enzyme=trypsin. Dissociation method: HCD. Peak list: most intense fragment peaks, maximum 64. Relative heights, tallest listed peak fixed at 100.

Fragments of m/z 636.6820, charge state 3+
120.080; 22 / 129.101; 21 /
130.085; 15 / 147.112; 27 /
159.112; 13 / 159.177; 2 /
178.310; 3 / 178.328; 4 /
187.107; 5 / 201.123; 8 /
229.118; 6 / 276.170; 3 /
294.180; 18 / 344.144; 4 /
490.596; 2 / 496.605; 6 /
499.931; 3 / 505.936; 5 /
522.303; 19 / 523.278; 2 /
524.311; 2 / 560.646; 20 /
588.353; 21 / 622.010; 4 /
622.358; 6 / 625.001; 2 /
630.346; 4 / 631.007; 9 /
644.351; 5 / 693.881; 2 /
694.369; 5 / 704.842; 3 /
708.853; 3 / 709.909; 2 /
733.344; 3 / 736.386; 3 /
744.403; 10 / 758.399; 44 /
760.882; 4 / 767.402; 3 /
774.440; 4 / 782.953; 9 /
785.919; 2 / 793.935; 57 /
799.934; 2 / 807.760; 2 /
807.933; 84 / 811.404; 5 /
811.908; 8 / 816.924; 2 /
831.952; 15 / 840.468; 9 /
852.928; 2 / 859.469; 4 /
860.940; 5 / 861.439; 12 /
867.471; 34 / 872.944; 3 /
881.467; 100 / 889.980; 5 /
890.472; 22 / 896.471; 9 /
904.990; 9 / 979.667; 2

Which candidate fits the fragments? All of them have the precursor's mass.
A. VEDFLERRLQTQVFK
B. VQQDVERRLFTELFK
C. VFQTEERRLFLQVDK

A - VEDFLERRLQTQVFK. The b and y ions that match come to 15 for A, 5 for B and 3 for C.

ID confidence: 99%
Assignments:
b14(2+): 881.467
b13(2+): 807.933
b12(2+): 758.399
y1: 147.112
F immonium: 120.080
y9(2+): 588.353
y1-H2O: 129.101
y13(3+): 560.646
y12(3+): 522.303
y2: 294.180
y13-NH3(2+): 831.952
y1-NH3: 130.085
y14-NH3(2+): 896.471
y12(2+): 782.953
y14(2+): 904.990
y13(2+): 840.468
precursor-NH3(3+): 631.007
a2: 201.123
y5: 622.358
b2: 229.118
y10-NH3(2+): 644.351
b11(2+): 694.369
b3: 344.144
y12-NH3(2+): 774.440
y2-H2O: 276.170
b6: 733.344
b14-NH3(2+): 872.944
b8(2+): 523.278